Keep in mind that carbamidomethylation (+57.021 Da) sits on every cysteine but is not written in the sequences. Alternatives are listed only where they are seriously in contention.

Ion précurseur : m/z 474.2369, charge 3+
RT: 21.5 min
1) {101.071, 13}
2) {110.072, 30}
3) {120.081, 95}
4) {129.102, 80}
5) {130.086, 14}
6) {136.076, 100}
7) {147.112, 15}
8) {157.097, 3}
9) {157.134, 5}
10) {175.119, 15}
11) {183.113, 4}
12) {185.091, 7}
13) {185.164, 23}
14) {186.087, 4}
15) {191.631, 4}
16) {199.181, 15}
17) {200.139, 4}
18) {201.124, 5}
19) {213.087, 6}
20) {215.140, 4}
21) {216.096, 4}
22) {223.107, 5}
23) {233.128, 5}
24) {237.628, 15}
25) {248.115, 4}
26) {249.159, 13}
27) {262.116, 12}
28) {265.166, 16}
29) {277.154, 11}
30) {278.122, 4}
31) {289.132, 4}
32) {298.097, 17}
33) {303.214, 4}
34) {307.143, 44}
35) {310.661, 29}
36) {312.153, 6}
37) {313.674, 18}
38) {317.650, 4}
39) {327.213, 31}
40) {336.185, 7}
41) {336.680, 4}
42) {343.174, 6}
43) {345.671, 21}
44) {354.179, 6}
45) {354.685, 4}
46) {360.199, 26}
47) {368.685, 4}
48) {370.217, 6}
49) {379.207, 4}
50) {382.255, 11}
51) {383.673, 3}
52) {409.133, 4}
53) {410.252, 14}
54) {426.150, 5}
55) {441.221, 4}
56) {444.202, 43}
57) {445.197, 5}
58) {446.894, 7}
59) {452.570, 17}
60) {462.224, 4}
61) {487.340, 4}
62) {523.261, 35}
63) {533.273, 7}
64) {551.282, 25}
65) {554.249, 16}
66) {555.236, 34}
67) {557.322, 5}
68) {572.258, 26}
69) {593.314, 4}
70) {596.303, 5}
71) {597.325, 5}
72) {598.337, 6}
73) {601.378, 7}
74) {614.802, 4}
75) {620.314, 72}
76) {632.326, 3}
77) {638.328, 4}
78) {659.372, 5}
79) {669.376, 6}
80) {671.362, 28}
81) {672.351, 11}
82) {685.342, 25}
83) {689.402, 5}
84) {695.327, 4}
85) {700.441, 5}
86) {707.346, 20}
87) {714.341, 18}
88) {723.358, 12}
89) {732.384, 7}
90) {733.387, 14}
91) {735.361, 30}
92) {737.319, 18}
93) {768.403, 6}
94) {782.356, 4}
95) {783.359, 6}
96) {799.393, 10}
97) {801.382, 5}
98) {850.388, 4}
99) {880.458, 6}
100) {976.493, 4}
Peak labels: [(101.071, "imm(Q)"), (136.076, "imm(Y)"), (175.119, "y1"), (310.661, "y5++"), (343.174, "y3-NH3"), (354.179, "y6++"), (360.199, "y3"), (523.261, "y4"), (533.273, "b5-H2O"), (551.282, "b5"), (620.314, "y5"), (707.346, "y6"), (714.341, "b6"), (801.382, "b7")]
Top candidate: KTASYYSPYGQR (0.90)
Calculated monoisotopic mass: 1419.6783 Da
Precursor mass error: +7.4 ppm
Matched intensity: 27%
Bonds covered: 6 of 11
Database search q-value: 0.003
Neutral mass: 1419.689 Da
Looks chimeric with: RLGM[Oxidation]FNIQHCK (3+), giving y1 147.112, y2 307.143, b3 327.213, y3 444.202, y4 572.258, y5 685.342, b6 735.361, y6 799.393

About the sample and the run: Digested with trypsin.